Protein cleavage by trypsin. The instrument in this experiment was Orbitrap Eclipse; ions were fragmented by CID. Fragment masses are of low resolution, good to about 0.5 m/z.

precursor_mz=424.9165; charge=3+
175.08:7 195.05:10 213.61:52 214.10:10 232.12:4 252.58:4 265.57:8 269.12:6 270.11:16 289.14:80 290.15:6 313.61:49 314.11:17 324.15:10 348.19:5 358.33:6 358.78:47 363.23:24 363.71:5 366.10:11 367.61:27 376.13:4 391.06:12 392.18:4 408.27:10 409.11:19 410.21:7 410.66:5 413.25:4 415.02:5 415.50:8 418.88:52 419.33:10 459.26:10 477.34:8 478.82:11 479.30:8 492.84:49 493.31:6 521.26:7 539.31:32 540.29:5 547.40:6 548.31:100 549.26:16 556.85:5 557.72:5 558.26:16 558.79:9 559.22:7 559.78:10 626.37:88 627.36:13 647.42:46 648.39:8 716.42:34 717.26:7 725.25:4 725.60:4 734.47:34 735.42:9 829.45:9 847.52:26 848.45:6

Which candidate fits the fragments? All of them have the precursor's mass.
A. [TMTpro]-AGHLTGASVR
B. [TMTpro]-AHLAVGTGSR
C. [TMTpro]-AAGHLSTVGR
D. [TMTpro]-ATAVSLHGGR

D.

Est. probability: 99%
Peak annotations: 175.08 [y1], 213.61 [y4++], 232.12 [y2], 270.11 [y5++], 289.14 [y3], 313.61 [y6++], 348.19 [a1], 358.78 [b5-H2O++], 363.23 [y7++], 367.61 [b5++], 408.27 [y4-H2O], 409.11 [y4-NH3], 410.21 [y4-NH3 isotope], 418.88 [parent-H2O+++], 459.26 [b2-H2O], 477.34 [b2], 492.84 [b7++], 539.31 [y5], 540.29 [y5 isotope], 548.31 [b3], 549.26 [b3 isotope], 626.37 [y6], 627.36 [y6 isotope], 647.42 [b4], 648.39 [b4 isotope], 716.42 [b5-H2O], 717.26 [b5-H2O isotope], 734.47 [b5], 735.42 [b5 isotope], 847.52 [b6], 848.45 [b6 isotope]